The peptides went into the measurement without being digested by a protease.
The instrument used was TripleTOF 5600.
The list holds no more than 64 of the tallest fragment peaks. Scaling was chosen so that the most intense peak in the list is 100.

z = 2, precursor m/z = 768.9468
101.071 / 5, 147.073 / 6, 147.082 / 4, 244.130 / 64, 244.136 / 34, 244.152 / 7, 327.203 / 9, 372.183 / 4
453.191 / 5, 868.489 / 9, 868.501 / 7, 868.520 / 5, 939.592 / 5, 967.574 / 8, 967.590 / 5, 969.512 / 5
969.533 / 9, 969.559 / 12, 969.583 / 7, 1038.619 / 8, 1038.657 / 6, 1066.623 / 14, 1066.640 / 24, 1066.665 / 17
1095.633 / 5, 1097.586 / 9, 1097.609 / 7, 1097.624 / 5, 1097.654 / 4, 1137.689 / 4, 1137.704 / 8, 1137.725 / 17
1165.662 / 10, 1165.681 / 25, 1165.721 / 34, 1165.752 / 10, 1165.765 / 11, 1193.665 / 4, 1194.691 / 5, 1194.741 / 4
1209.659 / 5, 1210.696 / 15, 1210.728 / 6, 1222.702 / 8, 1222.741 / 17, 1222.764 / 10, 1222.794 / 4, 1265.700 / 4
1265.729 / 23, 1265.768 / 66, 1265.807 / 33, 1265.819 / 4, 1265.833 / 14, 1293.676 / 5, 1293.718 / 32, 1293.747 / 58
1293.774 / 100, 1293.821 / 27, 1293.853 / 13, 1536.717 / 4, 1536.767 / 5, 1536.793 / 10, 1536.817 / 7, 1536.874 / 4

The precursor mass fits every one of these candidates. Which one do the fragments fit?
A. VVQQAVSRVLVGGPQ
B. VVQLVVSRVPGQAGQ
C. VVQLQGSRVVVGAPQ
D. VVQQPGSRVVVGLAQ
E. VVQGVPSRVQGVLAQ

C - VVQLQGSRVVVGAPQ. Matched ions (b and y): 6 for A, 3 for B, 12 for C, 2 for D and 2 for E.

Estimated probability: 99%
Peaks accounted for:
ion	m/z
b13	1293.774
a13	1265.768
y2	244.130
b11	1165.721
b10	1066.640
b12	1222.741
y12	1210.696
y10	969.559
b3	327.203
b9	967.574
b8	868.501
y11	1097.609
imm Q	101.071
y4	372.183
a12	1194.741
y12-NH3	1193.665